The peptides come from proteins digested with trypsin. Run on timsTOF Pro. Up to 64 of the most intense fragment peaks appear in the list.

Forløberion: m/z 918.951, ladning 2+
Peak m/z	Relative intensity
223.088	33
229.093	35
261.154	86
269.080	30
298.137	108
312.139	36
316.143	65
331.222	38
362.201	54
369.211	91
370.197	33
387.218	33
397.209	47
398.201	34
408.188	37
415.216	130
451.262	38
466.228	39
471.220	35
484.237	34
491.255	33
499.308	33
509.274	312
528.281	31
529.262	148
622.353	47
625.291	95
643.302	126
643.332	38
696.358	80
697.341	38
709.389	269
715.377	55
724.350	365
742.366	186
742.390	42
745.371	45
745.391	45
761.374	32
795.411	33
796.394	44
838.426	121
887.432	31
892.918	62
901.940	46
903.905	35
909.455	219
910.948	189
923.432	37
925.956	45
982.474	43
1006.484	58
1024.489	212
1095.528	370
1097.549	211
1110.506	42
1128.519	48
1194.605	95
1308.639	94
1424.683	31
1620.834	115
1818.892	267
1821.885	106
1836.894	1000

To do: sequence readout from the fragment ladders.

A precursor at m/z 918.951 with charge 2+ means a neutral mass of 1835.887 Da.

From the C-terminus, the y series, with water plus one proton (19.018) as its origin:
y2 261.154: +242.136 = a gap that could be E + L/I, or K + N
y3 362.201: +101.047 = T
y4 509.274: +147.073 = F
y5 622.353: +113.079 = L/I
y6 709.389: +87.036 = S
y7 838.426: +129.037 = E
y8 909.455: +71.029 = A
y9 1024.489: +115.034 = D
y10 1095.528: +71.039 = A
y11 1194.605: +99.077 = V
y12 1308.639: +114.034 = N
y? 1620.834: +312.195 = a mass that would fit R + R
Difference between MH+ and the last y ion: 216.06 = a gap that could be D + T, or E + S

b ladder (N-terminus first), start = proton (1.007):
b? 415.216: +414.209 = residues left unassigned
b? 529.262: +114.046 = N
b? 643.302: +114.040 = N
b? 742.366: +99.064 = V
b? 1128.519: +386.153 = residues left unassigned

Joining the ladders at b 415.216 and y 1620.834: 198.15 = a mass that would fit V + V

The steps fix <gap 216.06><gap 198.15>NNVADAESLFT<gap 242.136>, where a mass stands for residues that they leave open. I and L are not distinguished.

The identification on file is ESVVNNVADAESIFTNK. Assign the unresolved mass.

- ES: calculated 216.075, observed 216.06
- VV: calculated 198.137, observed 198.15
- NK: calculated 242.138, observed 242.136
The peptide's calculated mass is 1835.890 Da.

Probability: 99%
Fragment assignments: 261.15 y2; 362.20 y3; 509.27 y4; 622.35 y5; 709.39 y6; 838.43 y7; 909.46 y8; 1024.49 y9; 1095.53 y10; 1194.61 y11; 1308.64 y12; 761.37 y14²⁺; 1620.83 y15; 415.22 b4; 529.26 b5; 643.30 b6; 742.37 b7; 1128.52 b11; 491.26 y4-H2O; 1006.48 y9-H2O; 298.14 b3-H2O; 397.21 b4-H2O; 625.29 b6-H2O; 724.35 b7-H2O; 795.41 b8-H2O; 796.39 b8-NH3; 1110.51 b11-H2O; 1836.89 p; 229.09 internal-NN